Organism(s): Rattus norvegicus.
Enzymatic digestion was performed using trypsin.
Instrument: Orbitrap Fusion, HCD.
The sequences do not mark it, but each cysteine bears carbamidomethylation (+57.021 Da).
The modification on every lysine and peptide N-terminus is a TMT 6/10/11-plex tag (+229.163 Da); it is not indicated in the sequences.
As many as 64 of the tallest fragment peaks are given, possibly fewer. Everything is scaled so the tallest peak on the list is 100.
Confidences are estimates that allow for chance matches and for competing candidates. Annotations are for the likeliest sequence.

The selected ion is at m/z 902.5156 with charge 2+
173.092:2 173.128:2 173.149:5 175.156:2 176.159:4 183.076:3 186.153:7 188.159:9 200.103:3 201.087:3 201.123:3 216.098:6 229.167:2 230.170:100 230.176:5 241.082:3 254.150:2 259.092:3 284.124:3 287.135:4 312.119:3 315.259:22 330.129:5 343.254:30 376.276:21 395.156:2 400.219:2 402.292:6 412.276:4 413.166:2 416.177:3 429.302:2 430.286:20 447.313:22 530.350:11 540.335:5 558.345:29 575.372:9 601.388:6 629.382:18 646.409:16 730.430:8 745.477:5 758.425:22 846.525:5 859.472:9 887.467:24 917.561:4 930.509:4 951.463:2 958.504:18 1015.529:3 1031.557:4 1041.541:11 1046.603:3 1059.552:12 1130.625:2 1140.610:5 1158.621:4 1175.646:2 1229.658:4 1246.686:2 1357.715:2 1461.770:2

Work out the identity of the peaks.
173.092 [int(AT)] | 173.128 [int(TV-CO)] | 183.076 [int(AE-H2O)] | 200.103 [int(QA)] | 201.087 [int(AE)] | 201.123 [int(TV)] | 216.098 [int(SQ)] | 230.170 [cleaved tag] | 241.082 [int(EE-H2O)] | 259.092 [int(EE)] | 287.135 [int(SQA)] | 312.119 [int(AEE-H2O)] | 315.259 [a_1] | 330.129 [int(AEE)] | 343.254 [b_1] | 376.276 [y_1] | 400.219 [int(TVAQ)] | 402.292 [a_2] | 412.276 [b_2-H2O] | 416.177 [int(SQAE)] | 429.302 [y_2-H2O] | 430.286 [b_2] | 447.313 [y_2] | 530.350 [a_3] | 540.335 [b_3-H2O] | 558.345 [b_3] | 575.372 [y_3] | 601.388 [a_4] | 629.382 [b_4] | 646.409 [y_4] | 730.430 [a_5] | 745.477 [y_5] | 758.425 [b_5] | 846.525 [y_6] | 859.472 [a_6] | 887.467 [b_6] | 917.561 [y_7] | 930.509 [a_7] | 958.504 [b_7] | 1031.557 [a_8] | 1041.541 [b_8-H2O] | 1046.603 [y_8] | 1059.552 [b_8] | 1130.625 [a_9] | 1140.610 [b_9-H2O] | 1158.621 [b_9] | 1175.646 [y_9] | 1229.658 [b_10] | 1246.686 [y_10] | 1357.715 [b_11] | 1461.770 [y_12]

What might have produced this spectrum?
{"LSQAEEATVAQAK": "very strong"}